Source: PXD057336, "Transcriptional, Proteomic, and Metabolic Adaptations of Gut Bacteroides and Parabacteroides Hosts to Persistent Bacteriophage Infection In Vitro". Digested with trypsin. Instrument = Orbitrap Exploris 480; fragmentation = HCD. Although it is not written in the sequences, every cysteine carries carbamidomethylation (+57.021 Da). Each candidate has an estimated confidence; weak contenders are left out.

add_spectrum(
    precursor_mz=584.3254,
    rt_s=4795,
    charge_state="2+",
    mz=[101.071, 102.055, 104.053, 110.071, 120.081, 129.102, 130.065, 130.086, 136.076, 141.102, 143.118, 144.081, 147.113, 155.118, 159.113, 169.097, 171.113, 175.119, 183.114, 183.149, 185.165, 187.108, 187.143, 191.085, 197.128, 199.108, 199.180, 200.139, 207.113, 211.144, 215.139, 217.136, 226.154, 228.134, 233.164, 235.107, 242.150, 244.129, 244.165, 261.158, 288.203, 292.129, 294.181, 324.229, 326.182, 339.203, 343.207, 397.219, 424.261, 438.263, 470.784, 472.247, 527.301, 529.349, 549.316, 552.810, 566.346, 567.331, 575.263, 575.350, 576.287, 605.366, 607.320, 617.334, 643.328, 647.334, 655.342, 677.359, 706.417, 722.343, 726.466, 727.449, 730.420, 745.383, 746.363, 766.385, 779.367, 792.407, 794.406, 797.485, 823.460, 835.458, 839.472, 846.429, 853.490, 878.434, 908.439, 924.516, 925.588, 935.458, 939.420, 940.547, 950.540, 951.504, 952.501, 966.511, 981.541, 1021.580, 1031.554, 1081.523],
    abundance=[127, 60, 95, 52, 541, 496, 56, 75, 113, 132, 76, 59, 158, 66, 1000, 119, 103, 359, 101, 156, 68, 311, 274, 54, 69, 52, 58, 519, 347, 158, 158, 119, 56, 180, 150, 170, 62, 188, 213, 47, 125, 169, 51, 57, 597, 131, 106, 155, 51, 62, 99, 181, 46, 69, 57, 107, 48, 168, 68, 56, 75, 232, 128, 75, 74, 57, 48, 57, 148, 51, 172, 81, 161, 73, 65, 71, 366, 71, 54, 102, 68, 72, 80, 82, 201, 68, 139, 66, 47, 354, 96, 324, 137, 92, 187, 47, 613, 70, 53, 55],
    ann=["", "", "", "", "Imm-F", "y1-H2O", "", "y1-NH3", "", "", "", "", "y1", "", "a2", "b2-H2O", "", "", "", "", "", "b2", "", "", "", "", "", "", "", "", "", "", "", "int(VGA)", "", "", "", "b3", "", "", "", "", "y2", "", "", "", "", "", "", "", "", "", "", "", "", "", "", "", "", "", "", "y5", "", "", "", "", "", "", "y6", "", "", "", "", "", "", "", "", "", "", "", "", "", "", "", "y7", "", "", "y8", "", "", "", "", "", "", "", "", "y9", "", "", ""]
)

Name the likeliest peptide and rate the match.
SVGAFTPTLFK [99%]
Another precursor seems to contribute: SFGVGDFGDLR/2 at m/z 585.28, with 175.119 = y1, 235.107 = b2, 288.203 = y2, 292.129 = b3, 607.320 = y5, 722.343 = y6, 779.367 = y7, 878.434 = y8, 935.458 = y9